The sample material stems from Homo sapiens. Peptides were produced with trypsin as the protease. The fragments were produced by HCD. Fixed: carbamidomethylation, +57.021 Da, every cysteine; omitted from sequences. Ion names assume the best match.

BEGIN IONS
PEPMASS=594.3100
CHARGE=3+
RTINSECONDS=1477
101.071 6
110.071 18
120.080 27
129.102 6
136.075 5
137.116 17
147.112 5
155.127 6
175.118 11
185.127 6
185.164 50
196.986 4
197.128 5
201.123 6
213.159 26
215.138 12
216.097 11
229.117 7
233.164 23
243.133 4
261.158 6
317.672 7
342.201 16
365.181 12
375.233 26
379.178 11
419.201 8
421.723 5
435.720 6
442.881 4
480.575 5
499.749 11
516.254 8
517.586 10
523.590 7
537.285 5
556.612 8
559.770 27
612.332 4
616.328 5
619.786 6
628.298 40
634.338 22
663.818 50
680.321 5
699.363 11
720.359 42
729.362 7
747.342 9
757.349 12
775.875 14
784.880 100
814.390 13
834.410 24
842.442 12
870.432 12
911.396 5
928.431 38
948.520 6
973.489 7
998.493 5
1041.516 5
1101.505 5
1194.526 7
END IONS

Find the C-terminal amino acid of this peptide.
R, that is, arginine.

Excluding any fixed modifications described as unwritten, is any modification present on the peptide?
Negative.

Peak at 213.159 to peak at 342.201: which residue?
Observed difference: 129.042. Matching residue: glutamate (E). Residue mass: 129.043.

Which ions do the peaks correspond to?
175.118 -> y1, 375.233 -> y3, 747.342 -> y6, 516.254 -> y9(2+), 559.770 -> y10(2+), 628.298 -> y11(2+), 663.818 -> y12(2+), 720.359 -> y13(2+), 480.575 -> y13(3+), 784.880 -> y14(2+), 523.590 -> y14(3+), 834.410 -> y15(2+), 556.612 -> y15(3+), 213.159 -> b2, 342.201 -> b3, 1101.505 -> y10-17, 619.786 -> y11-17(2+), 775.875 -> y14-18(2+), 185.164 -> a2, 185.127 -> internal-LA, 201.123 -> internal-IS, 215.138 -> internal-EL-28, 216.097 -> internal-SGA, 229.117 -> internal-VE, 243.133 -> internal-EL, 110.071 -> Imm-H

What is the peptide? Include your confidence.
IVELAHSGARPCDISR
Confidence in the match: probable, 90%